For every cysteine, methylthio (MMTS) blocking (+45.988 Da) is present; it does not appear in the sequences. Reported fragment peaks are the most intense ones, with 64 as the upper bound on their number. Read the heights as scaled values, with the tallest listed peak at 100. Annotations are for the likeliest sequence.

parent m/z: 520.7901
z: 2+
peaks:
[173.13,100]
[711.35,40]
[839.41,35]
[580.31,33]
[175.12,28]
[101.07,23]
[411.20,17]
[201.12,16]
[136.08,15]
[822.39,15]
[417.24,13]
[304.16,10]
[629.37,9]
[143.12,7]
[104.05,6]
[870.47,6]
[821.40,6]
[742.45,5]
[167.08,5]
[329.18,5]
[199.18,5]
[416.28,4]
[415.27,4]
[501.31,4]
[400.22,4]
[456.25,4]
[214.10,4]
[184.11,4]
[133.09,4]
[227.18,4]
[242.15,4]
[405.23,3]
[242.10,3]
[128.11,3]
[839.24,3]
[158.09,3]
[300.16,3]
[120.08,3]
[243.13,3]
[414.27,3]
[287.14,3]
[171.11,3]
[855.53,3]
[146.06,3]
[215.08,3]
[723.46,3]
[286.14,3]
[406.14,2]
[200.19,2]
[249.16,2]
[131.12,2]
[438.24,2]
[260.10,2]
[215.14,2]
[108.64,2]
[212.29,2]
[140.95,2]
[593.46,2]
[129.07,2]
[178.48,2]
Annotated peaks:
- 175.12: y1
- 304.16: y2
- 417.24: y3
- 870.47: y7
- 171.11: b1
- 300.16: b2
- 158.09: y1-NH3
- 287.14: y2-NH3
- 143.12: a1
- 400.22: a3
- 101.07: immonium Q
Leading candidate: (ac)-KEQPVLER
Estimated confidence: 0.98
Alternative assignments: none close
Modified residues: acetylation on the N-terminus | Theoretical neutral mass: 1039.5662 Da | Precursor error: -0.5 ppm | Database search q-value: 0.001 | From protein: Transient receptor potential cation channel subfamily M member 6 (TRPM6, Q9BX84) | Protein positions: 2-9 | Observed mass: 1039.566 Da | Order taken from the database: Q3-V5

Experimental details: Organism(s): Homo sapiens. The study introduces a peroxisome-targeted 3XHA epitope tag (PEROXO-Tag) and an anti-HA immunoprecipitation workflow for rapid isolation of peroxisomes from HEK293T cells, characterised by proteomics. The sample: strain: HEK293T; material: whole-cell lysate; extract: none (whole-cell digest); pool: Control-PEROXO and HA-PEROXO cells combined, high pH fractionated. Cleaved with trypsin. The instrument in this experiment was Q Exactive HF-X.